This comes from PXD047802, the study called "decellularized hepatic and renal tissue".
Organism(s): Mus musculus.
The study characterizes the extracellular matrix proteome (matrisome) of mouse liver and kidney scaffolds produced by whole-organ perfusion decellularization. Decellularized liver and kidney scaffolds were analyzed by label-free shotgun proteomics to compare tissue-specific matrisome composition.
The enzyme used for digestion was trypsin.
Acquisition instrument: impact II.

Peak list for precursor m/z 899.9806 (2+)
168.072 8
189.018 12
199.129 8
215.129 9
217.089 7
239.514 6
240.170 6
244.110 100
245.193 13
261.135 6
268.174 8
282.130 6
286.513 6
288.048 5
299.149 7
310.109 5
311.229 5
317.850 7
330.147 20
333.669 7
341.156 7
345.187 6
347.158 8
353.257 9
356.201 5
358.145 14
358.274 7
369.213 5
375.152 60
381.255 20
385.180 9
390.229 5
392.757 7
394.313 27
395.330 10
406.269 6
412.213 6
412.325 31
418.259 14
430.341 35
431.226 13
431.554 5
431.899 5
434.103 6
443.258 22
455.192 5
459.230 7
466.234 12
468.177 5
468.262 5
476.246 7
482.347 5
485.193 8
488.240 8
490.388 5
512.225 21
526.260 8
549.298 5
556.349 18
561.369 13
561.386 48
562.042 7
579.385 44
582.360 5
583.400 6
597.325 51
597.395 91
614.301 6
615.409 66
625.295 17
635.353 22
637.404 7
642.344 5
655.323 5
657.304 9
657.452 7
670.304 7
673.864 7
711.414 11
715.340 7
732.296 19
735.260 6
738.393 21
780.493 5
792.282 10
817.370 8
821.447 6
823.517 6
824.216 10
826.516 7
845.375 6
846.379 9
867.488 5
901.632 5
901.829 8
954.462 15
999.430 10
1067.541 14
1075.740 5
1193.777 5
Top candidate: GWMLPEMPGLITDILL (0.50) / anything else (0.50)
Neutral mass: 1797.947 Da
Matched peaks: 244.11 -> b2, 375.15 -> b3, 556.35 -> y5-H2O, 245.19 -> y2, 488.24 -> b4, 347.16 -> a3, 358.27 -> y3, 845.38 -> b7